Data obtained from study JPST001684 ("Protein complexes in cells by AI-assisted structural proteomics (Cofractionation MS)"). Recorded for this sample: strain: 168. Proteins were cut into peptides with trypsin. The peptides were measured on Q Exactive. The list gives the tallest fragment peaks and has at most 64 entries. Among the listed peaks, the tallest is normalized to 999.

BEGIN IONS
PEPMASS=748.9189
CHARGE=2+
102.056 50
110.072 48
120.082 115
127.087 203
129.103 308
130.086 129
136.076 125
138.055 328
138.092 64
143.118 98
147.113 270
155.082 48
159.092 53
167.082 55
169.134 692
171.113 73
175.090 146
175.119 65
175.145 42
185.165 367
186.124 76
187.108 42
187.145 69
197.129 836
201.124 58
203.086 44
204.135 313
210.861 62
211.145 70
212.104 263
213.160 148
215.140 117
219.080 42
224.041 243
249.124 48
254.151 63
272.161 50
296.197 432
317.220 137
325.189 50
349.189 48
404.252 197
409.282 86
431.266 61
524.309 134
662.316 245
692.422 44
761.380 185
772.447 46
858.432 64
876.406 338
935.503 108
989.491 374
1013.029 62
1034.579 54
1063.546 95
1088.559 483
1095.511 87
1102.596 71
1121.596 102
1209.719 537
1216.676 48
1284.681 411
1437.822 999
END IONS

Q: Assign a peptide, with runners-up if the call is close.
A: VIPVVLDVGTNNEK
Confidence: 99%
Not ruled out: none in contention

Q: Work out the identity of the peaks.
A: immonium E = 102.056, y1-H2O = 129.103, y1-NH3 = 130.086, y1 = 147.113, a2 = 185.165, b2 = 213.160, int. PVV = 296.197, b4 = 409.282, int. PVVLD = 524.309, y6 = 662.316, y7 = 761.380, y8 = 876.406, y9 = 989.491, y10 = 1088.559, y12 = 1284.681

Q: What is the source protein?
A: NAD-dependent malic enzyme 2 (maeA, P45868), residues 210 to 223.

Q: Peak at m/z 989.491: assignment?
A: m/z 989.491 is labelled y9, which refers to the last 9 residues (LDVGTNNEK), charge 1+.

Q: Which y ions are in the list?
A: y1, y6, y7, y8, y9, y10 and y12.